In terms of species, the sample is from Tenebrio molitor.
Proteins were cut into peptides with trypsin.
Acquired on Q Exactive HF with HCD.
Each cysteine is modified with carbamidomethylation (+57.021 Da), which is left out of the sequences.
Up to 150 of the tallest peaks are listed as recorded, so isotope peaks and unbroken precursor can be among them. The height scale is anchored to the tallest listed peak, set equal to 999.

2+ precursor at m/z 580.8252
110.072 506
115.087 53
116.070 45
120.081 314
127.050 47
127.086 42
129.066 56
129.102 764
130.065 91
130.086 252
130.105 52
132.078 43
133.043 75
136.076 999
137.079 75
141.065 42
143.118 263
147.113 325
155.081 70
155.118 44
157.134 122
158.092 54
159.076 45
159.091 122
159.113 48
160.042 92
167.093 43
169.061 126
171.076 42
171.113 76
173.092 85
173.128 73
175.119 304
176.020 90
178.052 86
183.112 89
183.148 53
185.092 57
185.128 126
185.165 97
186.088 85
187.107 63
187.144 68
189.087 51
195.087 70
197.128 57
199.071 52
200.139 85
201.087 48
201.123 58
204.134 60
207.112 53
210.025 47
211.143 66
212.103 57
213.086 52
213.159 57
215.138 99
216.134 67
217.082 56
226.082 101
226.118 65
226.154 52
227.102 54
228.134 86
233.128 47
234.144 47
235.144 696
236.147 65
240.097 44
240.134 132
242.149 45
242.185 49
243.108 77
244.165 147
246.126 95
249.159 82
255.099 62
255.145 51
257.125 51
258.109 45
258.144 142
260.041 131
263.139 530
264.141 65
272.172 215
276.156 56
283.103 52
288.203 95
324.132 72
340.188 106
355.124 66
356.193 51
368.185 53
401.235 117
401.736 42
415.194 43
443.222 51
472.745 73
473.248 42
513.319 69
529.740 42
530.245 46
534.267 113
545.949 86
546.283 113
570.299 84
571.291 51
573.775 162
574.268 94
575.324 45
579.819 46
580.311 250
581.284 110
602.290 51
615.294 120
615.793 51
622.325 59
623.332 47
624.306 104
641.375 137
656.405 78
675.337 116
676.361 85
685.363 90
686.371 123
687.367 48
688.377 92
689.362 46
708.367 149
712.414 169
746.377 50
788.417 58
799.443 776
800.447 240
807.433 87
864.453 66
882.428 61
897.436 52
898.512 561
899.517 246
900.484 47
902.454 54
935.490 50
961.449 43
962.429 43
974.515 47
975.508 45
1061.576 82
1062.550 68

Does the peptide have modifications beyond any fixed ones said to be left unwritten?
The answer is no.

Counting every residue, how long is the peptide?
It contains 10 residues.

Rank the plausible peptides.
* VYVSAQQIPR - firm, 99%

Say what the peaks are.
136.076 immonium Y | 137.079 immonium Y M+1 | 158.092 y1-NH3 | 175.119 y1 | 235.144 a2 | 236.147 a2 M+1 | 240.134 int VSA-H2O | 255.145 y2-NH3 | 258.144 int VSA | 263.139 b2 | 264.141 b2 M+1 | 272.172 y2 | 415.194 int SAQQ | 513.319 y4 | 641.375 y5 | 712.414 y6 | 799.443 y7 | 800.447 y7 M+1 | 898.512 y8 | 899.517 y8 M+1 | 1061.576 y9

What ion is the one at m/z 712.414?
The identity of the m/z 712.414 peak is y6: the last 6 residues (AQQIPR), charge 1+.

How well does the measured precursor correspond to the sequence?
The error is +0.8 ppm, given a calculated m/z of 580.8248.